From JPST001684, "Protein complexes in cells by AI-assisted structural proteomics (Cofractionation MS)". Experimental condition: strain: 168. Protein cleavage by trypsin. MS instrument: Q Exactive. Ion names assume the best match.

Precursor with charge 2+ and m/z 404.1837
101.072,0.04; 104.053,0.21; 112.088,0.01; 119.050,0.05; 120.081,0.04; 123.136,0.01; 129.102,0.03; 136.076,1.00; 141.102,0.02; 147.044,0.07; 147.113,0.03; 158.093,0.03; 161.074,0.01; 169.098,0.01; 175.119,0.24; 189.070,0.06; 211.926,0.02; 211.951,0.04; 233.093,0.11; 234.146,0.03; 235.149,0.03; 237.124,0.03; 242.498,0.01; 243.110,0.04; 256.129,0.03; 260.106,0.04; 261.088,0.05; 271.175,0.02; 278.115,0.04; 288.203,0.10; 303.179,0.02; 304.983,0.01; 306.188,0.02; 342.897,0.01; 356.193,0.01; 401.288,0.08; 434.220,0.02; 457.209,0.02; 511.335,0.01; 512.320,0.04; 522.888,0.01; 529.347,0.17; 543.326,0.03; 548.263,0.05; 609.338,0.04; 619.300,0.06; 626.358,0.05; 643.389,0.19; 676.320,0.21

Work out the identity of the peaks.
immonium Q 101.072, immonium M 104.053, immonium R-NH3 112.088, y1-NH3 158.093, a2 161.074, y1 175.119, b2 189.070, int GAN 243.110, b3 260.106, y2 303.179, y3 434.220, y4 548.263, y5 619.300, y6 676.320

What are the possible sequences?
{"MGANMQR": 0.99}

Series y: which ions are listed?
y1, y2, y3, y4, y5 and y6.

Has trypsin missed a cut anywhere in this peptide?
Missed sites: 0.

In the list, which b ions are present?
b2 and b3.

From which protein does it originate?
DNA-directed RNA polymerase subunit beta (rpoB, P37870), residues 639 to 645.